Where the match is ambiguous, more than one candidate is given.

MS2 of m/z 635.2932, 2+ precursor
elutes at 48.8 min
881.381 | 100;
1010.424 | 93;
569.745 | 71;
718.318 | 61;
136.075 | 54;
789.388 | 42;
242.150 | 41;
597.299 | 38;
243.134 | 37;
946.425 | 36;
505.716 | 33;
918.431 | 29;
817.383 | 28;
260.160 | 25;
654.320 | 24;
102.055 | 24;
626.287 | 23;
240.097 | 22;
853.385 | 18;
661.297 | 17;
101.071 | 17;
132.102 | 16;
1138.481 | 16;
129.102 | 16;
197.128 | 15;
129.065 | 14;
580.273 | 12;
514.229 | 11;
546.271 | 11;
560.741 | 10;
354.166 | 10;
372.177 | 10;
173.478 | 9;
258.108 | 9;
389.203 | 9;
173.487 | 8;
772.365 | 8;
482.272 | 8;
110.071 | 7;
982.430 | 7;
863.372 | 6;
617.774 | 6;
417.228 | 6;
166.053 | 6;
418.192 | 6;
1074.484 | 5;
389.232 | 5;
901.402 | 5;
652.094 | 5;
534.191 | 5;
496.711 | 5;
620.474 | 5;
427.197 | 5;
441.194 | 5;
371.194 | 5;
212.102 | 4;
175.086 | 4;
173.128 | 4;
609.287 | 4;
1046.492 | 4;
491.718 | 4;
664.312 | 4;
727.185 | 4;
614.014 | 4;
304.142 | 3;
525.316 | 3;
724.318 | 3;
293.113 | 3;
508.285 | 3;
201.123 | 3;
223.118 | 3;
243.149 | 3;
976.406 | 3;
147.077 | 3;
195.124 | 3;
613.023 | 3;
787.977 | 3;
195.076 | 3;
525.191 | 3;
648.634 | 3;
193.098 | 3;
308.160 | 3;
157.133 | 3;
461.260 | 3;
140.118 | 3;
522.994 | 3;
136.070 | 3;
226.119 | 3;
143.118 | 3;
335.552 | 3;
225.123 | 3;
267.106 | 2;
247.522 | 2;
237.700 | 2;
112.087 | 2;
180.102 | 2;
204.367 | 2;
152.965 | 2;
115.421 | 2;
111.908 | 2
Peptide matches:
- RM[Oxidation]LEDGYEQL 0.99
Formula: C53H84N14O20S | Theoretical neutral mass: 1268.5707 Da | Matched intensity: 73% | Bonds covered: 8 of 9 | From protein: Ubiquitin-protein ligase E3B (UBE3B, Q7Z3V4) | Stretches of unproven order: R1-M2
Peaks accounted for:
immonium Q	101.071
immonium E	102.055
immonium R-NH3	112.087
y1	132.102
immonium Y	136.075
int. EQ-H2O	240.097
y2-H2O	242.150
y2-NH3	243.134
int. EQ	258.108
y2	260.160
int. YE	293.113
b2	304.142
y3-H2O	371.194
y3-NH3	372.177
y3	389.203
a3	389.232
b3	417.228
b7++	441.194
b4-CH4SO	482.272
b8-H2O++	496.711
b8++	505.716
b4	546.271
b9-H2O++	560.741
b9++	569.745
b5-CH4SO	597.299
y5	609.287
parent-H2O++	626.287
b6-CH4SO	654.320
b5	661.297
b6	718.318
y6	724.318
b7-CH4SO	817.383
a7	853.385
b7-H2O	863.372
b7	881.381
b8-CH4SO	946.425
a8	982.430
b8	1010.424
b9-CH4SO	1074.484
b9	1138.481

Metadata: This sample is of Homo sapiens origin. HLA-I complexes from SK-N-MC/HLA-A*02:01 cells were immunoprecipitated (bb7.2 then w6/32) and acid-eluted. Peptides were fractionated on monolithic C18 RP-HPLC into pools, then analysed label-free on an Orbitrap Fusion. Sample details: run type: fraction series; strain: SK-N-MC expressing HLA-A*02:01; material: cells; health: Ewing sarcoma; treatment: interferon gamma; dose: 100 IU/mL; time: 24 h; extract: HLA class I peptides (bb7.2 immunoprecipitation); fraction: 8. The peptides were analyzed without enzymatic digestion. Instrument: Orbitrap Fusion; fragmentation: HCD.